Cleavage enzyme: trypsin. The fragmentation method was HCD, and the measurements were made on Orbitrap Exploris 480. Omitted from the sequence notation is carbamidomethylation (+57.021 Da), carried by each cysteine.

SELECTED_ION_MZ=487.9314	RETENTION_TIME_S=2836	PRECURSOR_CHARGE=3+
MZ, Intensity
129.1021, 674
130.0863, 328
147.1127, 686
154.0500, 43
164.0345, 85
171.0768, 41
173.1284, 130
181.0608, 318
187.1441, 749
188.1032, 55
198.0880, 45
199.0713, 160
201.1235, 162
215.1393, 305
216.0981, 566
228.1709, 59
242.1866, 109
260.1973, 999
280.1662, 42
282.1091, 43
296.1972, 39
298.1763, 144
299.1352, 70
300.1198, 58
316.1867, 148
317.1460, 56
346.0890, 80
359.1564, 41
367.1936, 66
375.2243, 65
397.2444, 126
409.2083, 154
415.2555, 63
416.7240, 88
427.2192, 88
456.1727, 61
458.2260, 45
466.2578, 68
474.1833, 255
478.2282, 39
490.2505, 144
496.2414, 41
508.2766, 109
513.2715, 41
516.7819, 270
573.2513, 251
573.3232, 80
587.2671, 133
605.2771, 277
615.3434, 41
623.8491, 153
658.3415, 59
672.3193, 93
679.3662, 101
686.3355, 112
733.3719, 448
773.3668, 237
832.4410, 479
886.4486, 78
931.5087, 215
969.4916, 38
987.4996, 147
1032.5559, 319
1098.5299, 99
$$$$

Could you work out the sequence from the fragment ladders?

Converting the precursor at m/z 487.9314 (3+) to neutral mass gives 1460.772 Da.

y ladder as read from the C-terminus, with water plus a proton (19.018) as the base:
y1 147.1127: +128.0949 = K
y2 260.1973: +113.0846 = L/I
y3 375.2243: +115.0270 = D
y4 490.2505: +115.0262 = D
y5 605.2771: +115.0266 = D
y6 733.3719: +128.0948 = K
y7 832.4410: +99.0691 = V
y8 931.5087: +99.0677 = V
y9 1032.5559: +101.0472 = T
What remains between the final y ion and the whole peptide (MH+)? 429.22 = a stretch that the mass alone does not identify

Beginning at a proton (1.007), read the b ions from the N-terminus:
b2 216.0981: +215.0908 = maybe N + T, or Q + S; order not shown
b3 317.1460: +101.0479 = T

The complement of y 1032.5559 lies 113.09 from b 317.1460: L/I

From these steps alone: (215.0908 Da)TLTVVKDDDLK. L = Leu or Ile.

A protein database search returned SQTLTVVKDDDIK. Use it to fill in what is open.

SQ accounts for the 215.0908 gap (calc. 215.091).
The whole peptide comes to 1460.772 Da, against 1460.772 measured.

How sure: 99%
Peak annotations:
| m/z | ion |
|---|---|
| 129.10 | y(1)-H2O |
| 130.09 | y(1)-NH3 |
| 147.11 | y(1) |
| 173.13 | internal-TV-CO |
| 187.14 | internal-TL-CO |
| 188.10 | a(2) |
| 198.09 | b(2)-H2O |
| 199.07 | b(2)-NH3 |
| 201.12 | internal-TV |
| 215.14 | internal-TL |
| 216.10 | b(2) |
| 228.17 | internal-VK |
| 242.19 | y(2)-H2O |
| 260.20 | y(2) |
| 298.18 | internal-TLT-H2O |
| 299.14 | b(3)-H2O |
| 300.12 | b(3)-NH3 |
| 316.19 | internal-TLT |
| 317.15 | b(3) |
| 346.09 | internal-DDD |
| 359.16 | internal-KDD |
| 367.19 | y(6)^2 |
| 375.22 | y(3) |
| 415.26 | internal-TLTV |
| 416.72 | y(7)^2 |
| 458.23 | internal-VKDD |
| 466.26 | y(8)^2 |
| 474.18 | internal-KDDD |
| 490.25 | y(4) |
| 513.27 | b(5)-H2O |
| 516.78 | y(9)^2 |
| 573.32 | y(10)^2 |
| 587.27 | y(5)-H2O |
| 605.28 | y(5) |
| 623.85 | y(11)^2 |
| 658.34 | b(12)^2 |
| 679.37 | y(12)-NH3^2 |
| 733.37 | y(6) |
| 832.44 | y(7) |
| 931.51 | y(8) |
| 1032.56 | y(9) |